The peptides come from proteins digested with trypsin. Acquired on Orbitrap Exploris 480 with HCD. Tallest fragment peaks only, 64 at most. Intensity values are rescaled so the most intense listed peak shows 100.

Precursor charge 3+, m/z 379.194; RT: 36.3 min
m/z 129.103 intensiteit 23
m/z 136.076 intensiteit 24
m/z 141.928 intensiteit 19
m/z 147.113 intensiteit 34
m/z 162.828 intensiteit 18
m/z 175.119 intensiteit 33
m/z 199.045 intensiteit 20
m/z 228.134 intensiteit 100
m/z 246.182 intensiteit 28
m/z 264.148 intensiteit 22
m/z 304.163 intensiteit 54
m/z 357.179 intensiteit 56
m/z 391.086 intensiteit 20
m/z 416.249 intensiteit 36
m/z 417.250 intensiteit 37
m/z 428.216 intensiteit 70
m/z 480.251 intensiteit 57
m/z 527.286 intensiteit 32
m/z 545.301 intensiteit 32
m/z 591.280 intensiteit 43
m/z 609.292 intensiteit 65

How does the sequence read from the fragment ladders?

A precursor at m/z 379.194 with charge 3+ means a neutral mass of 1134.560 Da.

y ions, from the C-terminus, starting at water plus a proton (19.018):
y1 147.113: +128.095 = K
y2 246.182: +99.069 = V
y4 480.251: +234.069 = a gap that could be M(+15.99) + S
y5 609.292: +129.041 = E
From the final y ion to the whole peptide (MH+): 526.28 = a gap of unknown composition

For the b series, read from the N-terminus and start from a proton (1.007):
b2 228.134: +227.127 = a gap that could be A + R, or L/I + N, or Q + V
b3 357.179: +129.045 = E
b4 428.216: +71.037 = A
b5 527.286: +99.070 = V

From these steps alone: (227.127 Da)EAVE(234.069 Da)VK.

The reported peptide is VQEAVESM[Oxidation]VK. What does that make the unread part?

227.127 Da is VQ, whose residues add up to 227.127.
234.069 Da is SM[Oxidation], whose residues add up to 234.067.
Calculated mass 1134.559 Da; observed 1134.560 Da.

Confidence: 99%
What each peak is: y1-H2O at 129.103 | y1 at 147.113 | b2 at 228.134 | y2 at 246.182 | b3 at 357.179 | y4-CH4SO at 416.249 | b4 at 428.216 | y4 at 480.251 | b5 at 527.286 | y5-H2O at 591.280 | y5 at 609.292